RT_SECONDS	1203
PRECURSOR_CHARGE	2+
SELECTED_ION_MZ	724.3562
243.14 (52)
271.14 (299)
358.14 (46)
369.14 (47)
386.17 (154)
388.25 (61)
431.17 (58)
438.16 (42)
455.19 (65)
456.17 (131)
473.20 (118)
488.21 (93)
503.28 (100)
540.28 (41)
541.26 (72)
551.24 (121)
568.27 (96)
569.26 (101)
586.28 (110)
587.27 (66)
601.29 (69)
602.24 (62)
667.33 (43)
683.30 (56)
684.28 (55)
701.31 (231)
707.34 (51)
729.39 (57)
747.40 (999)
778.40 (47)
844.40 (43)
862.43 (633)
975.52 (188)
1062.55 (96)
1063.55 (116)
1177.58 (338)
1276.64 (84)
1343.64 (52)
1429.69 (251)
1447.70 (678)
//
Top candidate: NGVDSLDPFDQIK
Assignment confidence: very high, 99%
Elemental formula: C63H98N16O23 | Theoretical neutral mass: 1446.6991 Da | Intensity explained: 85% | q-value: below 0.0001 | Protein's organism: Saccharomyces cerevisiae
What each peak is:
747.40	y6
1447.70	prec
862.43	y7
1177.58	y10
271.14	b3
701.31	b7
975.52	y8
386.17	b4
456.17	b5-NH3
473.20	b5
1063.55	y9+i
586.28	b6
569.26	b6-NH3
503.28	y4
568.27	b6-H2O
1062.55	y9
488.21	PFDQ internal
1276.64	y11
601.29	PFDQI internal
455.19	b5-H2O
388.25	y3
431.17	DSLD internal
729.39	y6-H2O
683.30	b7-H2O
684.28	b7-NH3
243.14	a3
369.14	b4-NH3
667.33	y12(2+)

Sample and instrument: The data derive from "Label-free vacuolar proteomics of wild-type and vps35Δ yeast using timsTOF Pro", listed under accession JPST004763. The sample is from Saccharomyces cerevisiae. Recorded for this sample: strain: BY4741; material: isolated vacuoles; genotype: wild type; time: stationary phase. Protease for the digest: trypsin. Tandem mass spectra were obtained on timsTOF Pro.